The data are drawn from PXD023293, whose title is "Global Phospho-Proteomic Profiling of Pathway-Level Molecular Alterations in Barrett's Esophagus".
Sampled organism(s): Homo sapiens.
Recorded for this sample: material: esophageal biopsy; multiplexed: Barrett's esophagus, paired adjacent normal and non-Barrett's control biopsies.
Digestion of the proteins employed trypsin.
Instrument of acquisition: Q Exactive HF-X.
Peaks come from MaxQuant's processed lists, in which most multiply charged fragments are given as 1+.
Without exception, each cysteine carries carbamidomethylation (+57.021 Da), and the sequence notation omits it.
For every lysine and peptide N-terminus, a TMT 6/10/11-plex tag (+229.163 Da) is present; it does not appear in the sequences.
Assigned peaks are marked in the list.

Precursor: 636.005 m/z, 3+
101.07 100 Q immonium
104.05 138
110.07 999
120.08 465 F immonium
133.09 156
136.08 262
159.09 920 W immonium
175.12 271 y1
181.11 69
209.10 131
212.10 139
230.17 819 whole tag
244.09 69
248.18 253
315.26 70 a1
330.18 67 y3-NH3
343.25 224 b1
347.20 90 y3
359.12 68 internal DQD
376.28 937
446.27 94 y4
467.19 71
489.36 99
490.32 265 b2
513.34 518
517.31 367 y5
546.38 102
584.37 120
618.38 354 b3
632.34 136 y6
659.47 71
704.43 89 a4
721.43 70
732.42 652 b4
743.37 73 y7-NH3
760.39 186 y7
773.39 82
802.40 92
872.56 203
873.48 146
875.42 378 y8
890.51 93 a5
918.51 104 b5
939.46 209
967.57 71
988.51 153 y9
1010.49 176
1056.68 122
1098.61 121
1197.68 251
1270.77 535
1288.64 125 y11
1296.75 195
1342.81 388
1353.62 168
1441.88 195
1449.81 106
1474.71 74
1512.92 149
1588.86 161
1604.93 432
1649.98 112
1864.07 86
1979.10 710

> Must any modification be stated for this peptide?
No reportable modification.

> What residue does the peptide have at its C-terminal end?
R = arginine.

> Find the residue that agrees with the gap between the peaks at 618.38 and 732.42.
Difference 114.04, in line with asparagine (N) (residue mass 114.04).

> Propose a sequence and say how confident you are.
  LFQNWLDQDAVTAR [99%]

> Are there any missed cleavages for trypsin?
Zero missed sites.

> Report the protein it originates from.
Leucine-rich repeat-containing protein 41 (LRRC41, Q15345), residues 769 to 782.

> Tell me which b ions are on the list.
b1, b2, b3, b4 and b5.